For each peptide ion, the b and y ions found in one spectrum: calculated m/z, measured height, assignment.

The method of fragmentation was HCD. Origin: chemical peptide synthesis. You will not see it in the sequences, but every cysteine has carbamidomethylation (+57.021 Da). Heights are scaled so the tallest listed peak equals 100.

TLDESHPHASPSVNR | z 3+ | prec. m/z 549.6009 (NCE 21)
mz[215.139] = 18.99 (b2) / mz[286.661] = 2.00 (y5++) / mz[330.166] = 3.00 (b3) / mz[459.209] = 2.00 (b4) / mz[482.752] = 8.00 (y9++)
mz[494.728] = 2.00 (b9++) / mz[538.244] = 6.00 (b10++) / mz[551.281] = 2.00 (y10++) / mz[572.315] = 4.00 (y5) / mz[594.797] = 6.00 (y11++)
mz[659.318] = 8.00 (y12++) / mz[683.299] = 2.00 (b6) / mz[716.832] = 100.00 (y13++) / mz[730.384] = 1.00 (y7) / mz[773.374] = 3.00 (y14++)

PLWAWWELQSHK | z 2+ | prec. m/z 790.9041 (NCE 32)
mz[147.113] = 15.00 (y1) / mz[211.144] = 89.01 (b2) / mz[284.172] = 18.01 (y2) / mz[371.204] = 37.99 (y3) / mz[397.223] = 58.01 (b3)
mz[468.261] = 81.98 (b4) / mz[499.262] = 27.00 (y4) / mz[557.277] = 18.99 (y8++) / mz[612.346] = 29.00 (y5) / mz[654.340] = 9.00 (b5)
mz[685.836] = 16.00 (y10++) / mz[741.389] = 42.99 (y6) / mz[742.378] = 15.00 (y11++) / mz[927.468] = 100.00 (y7) / mz[1113.548] = 98.00 (y8)
mz[1184.585] = 75.98 (y9) / mz[1370.664] = 62.01 (y10) / mz[1483.748] = 5.00 (y11)

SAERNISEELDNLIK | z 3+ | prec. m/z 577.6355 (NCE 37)
mz[147.113] = 37.01 (y1) / mz[159.076] = 27.00 (b2) / mz[260.197] = 32.01 (y2) / mz[279.635] = 3.00 (b5++) / mz[336.177] = 3.00 (b6++)
mz[373.281] = 11.00 (y3) / mz[379.693] = 7.00 (b7++) / mz[444.220] = 23.00 (b4) / mz[487.324] = 33.01 (y4) / mz[558.263] = 100.00 (b5)
mz[602.351] = 52.00 (y5) / mz[644.343] = 10.00 (y11++) / mz[671.347] = 49.00 (b6) / mz[715.435] = 43.99 (y6) / mz[758.379] = 29.00 (b7)
mz[786.915] = 8.00 (y13++) / mz[822.434] = 2.00 (y14++) / mz[844.477] = 36.01 (y7) / mz[887.422] = 41.99 (b8) / mz[973.520] = 29.00 (y8)
mz[1016.464] = 27.00 (b9) / mz[1060.552] = 18.99 (y9) / mz[1358.618] = 3.00 (b12)

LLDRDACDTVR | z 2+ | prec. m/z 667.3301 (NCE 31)
mz[175.119] = 85.69 (y1) / mz[227.175] = 14.28 (b2) / mz[375.235] = 71.44 (y3) / mz[496.733] = 71.44 (y8++) / mz[613.330] = 28.56 (b5)
mz[721.330] = 28.56 (y6) / mz[836.357] = 14.28 (y7) / mz[959.425] = 100.00 (b8) / mz[1060.473] = 28.56 (b9)

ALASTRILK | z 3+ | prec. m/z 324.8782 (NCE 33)
mz[147.113] = 56.01 (y1) / mz[185.128] = 30.00 (b2) / mz[260.197] = 14.00 (y2) / mz[315.719] = 5.00 (y5++) / mz[359.235] = 18.01 (y6++)
mz[373.281] = 4.00 (y3) / mz[394.753] = 20.00 (y7++) / mz[529.382] = 7.00 (y4) / mz[630.430] = 38.99 (y5) / mz[717.462] = 100.00 (y6)
mz[788.499] = 38.99 (y7)

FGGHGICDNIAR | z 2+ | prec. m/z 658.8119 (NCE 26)
mz[175.119] = 16.00 (y1) / mz[205.097] = 2.00 (b2) / mz[246.156] = 6.00 (y2) / mz[399.178] = 41.99 (b4) / mz[456.199] = 21.00 (b5)
mz[473.283] = 26.00 (y4) / mz[528.256] = 66.02 (y9++) / mz[556.767] = 39.99 (y10++) / mz[569.283] = 24.00 (b6) / mz[585.278] = 39.99 (y11++)
mz[588.310] = 8.00 (y5) / mz[729.314] = 3.00 (b7) / mz[748.341] = 43.99 (y6) / mz[844.341] = 14.00 (b8) / mz[861.425] = 21.00 (y7)
mz[918.446] = 100.00 (y8) / mz[958.384] = 3.00 (b9) / mz[1071.468] = 6.00 (b10) / mz[1142.505] = 10.00 (b11)